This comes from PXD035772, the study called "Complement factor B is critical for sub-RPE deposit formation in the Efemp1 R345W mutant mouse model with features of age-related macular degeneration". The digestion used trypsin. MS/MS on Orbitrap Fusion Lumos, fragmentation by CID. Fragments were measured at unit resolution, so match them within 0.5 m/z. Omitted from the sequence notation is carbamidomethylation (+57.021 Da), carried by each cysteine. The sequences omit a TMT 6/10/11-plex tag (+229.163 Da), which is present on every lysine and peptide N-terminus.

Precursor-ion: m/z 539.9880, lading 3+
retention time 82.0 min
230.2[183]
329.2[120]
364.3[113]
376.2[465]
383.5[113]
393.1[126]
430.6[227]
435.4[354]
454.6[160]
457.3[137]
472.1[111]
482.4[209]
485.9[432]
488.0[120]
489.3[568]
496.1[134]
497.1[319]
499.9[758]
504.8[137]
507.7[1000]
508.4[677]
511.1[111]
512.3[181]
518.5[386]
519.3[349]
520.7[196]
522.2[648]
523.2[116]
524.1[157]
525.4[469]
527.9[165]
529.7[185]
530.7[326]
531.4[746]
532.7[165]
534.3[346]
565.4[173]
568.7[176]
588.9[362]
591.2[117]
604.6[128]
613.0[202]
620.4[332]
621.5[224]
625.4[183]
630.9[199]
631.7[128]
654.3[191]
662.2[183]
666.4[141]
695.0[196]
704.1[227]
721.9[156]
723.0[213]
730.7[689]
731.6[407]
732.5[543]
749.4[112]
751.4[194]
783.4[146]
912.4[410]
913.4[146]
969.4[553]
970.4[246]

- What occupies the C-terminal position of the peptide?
  It is lysine (K).

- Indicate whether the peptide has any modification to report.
  No reportable modification.

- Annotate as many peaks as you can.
  y(1) +K 376.2
y(2) +L 489.3
y(3) +M 620.4
y(4) +E 749.4
b(5)++ 435.4
b(6)++ +E 499.9
b(7)++ +M 565.4
b(3)-NH3 625.4
b(8)-H2O++ 613.0
prec-H2O+++ 534.3

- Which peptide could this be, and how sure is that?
  RQQLNEMLK (high)

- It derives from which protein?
  Dystrophin (Dmd, P11531), residues 2565 to 2573.

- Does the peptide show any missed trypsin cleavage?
  1: after R1.